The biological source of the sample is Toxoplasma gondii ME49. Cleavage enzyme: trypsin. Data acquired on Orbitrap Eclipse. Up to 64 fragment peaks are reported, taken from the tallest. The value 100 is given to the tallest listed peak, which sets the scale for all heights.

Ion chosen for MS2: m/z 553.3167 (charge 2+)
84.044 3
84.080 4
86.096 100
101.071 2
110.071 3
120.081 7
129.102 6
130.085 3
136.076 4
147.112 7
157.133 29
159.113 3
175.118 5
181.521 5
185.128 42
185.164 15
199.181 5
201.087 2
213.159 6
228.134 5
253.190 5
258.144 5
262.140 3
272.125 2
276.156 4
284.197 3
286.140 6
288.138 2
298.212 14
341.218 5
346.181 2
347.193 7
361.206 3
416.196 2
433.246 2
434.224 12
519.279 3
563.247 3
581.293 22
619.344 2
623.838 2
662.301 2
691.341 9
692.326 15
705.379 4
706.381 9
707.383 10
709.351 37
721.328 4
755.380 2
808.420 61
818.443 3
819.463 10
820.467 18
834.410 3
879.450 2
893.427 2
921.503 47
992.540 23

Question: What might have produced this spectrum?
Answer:
1. LAIVQFSAEK (0.99)

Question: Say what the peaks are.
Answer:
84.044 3 Imm-E-H2O
84.080 4 Imm-K-NH3
86.096 100 Imm-L/I
101.071 2 Imm-Q
110.071 3 ?
120.081 7 Imm-F
129.102 6 y1-H2O
130.085 3 y1-NH3
136.076 4 ?
147.112 7 y1
157.133 29 a2
159.113 3 ?
175.118 5 ?
181.521 5 ?
185.128 42 b2
185.164 15 int(IV-CO)
199.181 5 ?
201.087 2 int(AE)
213.159 6 int(IV)
228.134 5 int(VQ)
253.190 5 ?
258.144 5 y2-H2O
262.140 3 ?
272.125 2 ?
276.156 4 y2
284.197 3 int(AIV)
286.140 6 ?
288.138 2 ?
298.212 14 b3
341.218 5 int(IVQ)
346.181 2 ?
347.193 7 y3
361.206 3 ?
416.196 2 ?
433.246 2 ?
434.224 12 y4
519.279 3 ?
563.247 3 ?
581.293 22 y5
619.344 2 ?
623.838 2 ?
662.301 2 ?
691.341 9 y6-H2O
692.326 15 y6-NH3
705.379 4 ?
706.381 9 ?
707.383 10 ?
709.351 37 y6
721.328 4 ?
755.380 2 ?
808.420 61 y7
818.443 3 ?
819.463 10 ?
820.467 18 ?
834.410 3 ?
879.450 2 ?
893.427 2 ?
921.503 47 y8
992.540 23 y9